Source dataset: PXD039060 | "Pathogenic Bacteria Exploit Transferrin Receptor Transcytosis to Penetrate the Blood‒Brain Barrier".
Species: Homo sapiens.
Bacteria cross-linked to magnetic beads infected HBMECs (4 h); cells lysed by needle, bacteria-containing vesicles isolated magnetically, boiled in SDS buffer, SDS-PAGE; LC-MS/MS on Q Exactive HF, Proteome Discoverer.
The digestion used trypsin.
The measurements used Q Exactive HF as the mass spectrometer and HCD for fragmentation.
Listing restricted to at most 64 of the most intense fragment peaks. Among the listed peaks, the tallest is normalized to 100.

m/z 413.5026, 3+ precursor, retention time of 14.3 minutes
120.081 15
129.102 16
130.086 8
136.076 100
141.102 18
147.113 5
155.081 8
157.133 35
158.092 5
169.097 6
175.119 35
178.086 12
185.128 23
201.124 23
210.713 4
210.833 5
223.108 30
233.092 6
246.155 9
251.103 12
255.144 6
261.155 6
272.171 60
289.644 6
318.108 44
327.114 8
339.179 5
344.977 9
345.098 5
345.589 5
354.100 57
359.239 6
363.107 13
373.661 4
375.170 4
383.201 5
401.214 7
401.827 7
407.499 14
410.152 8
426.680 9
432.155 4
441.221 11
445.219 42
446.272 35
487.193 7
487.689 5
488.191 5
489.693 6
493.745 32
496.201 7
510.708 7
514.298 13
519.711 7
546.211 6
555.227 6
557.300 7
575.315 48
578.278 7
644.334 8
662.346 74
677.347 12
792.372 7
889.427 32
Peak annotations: 272.17 y2, 175.12 y1, 407.50 precursor-H2O³⁺, 514.30 y4, 426.68 y7²⁺, 510.71 y9-H2O²⁺, 519.71 y9²⁺, 401.21 y3, 255.14 y2-NH3, 555.23 y10²⁺, 383.20 y3-H2O, 158.09 y1-NH3
Suggested sequence: EAGEQGDIEPR + a calcium ion in place of two protons (+37.947 Da) (site open) 90%
From protein: Ras GTPase-activating protein-binding protein 1 (G3BP1, Q13283)